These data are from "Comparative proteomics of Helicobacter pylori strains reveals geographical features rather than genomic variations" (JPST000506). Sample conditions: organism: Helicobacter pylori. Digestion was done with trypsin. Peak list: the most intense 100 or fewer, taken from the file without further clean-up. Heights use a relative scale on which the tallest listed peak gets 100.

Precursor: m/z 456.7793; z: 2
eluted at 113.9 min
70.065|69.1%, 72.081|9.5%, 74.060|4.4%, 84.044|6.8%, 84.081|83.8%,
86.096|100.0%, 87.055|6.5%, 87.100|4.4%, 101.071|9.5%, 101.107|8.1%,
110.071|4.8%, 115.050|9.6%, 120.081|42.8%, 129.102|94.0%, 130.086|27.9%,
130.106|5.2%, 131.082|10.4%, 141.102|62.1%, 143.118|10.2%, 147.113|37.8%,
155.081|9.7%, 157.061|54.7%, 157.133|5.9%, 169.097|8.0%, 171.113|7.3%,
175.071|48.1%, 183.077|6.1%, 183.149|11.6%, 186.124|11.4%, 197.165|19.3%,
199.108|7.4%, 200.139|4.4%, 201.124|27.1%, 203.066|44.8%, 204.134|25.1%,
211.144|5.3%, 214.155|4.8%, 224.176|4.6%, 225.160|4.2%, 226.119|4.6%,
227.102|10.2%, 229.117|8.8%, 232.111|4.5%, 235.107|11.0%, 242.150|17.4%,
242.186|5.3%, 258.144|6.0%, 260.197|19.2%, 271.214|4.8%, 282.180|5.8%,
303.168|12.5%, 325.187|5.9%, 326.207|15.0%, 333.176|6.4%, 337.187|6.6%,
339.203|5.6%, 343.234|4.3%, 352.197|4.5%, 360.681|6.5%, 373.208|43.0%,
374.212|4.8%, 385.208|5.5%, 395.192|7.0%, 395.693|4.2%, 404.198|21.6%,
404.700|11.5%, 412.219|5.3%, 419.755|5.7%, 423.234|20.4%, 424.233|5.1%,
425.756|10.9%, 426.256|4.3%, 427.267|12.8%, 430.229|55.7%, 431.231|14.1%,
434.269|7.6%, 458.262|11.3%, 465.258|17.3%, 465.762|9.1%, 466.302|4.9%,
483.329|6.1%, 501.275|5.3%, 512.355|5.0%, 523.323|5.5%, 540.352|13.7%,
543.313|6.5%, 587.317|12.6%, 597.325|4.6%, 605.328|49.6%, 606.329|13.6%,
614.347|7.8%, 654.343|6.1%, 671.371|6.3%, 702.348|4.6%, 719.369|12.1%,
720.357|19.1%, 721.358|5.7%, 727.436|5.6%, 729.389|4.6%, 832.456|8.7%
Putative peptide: K[Carbamidomethyl]IQIPEK (40%); [Carbamidomethyl]-KIQIPEK (35%)
Localization is not certain.
Annotation (top candidate): 147.113 = y1; 373.208 = y3; 614.347 = y5; 727.436 = y6; 427.267 = b3; 540.352 = b4; 129.102 = y1-H2O; 130.086 = y1-NH3; 258.144 = y2-H2O; 597.325 = y5-NH3; 282.180 = b2-NH3; 523.323 = b4-NH3; 271.214 = a2; 512.355 = a4; 339.203 = QIP internal; 70.065 = imm. P; 84.044 = imm. E-H2O; 84.081 = imm. K-NH3; 86.096 = imm. L/I; 101.071 = imm. Q; 101.107 = imm. K; 87.100 = imm. L/I+i; 130.106 = y1-H2O+i; 374.212 = y3+i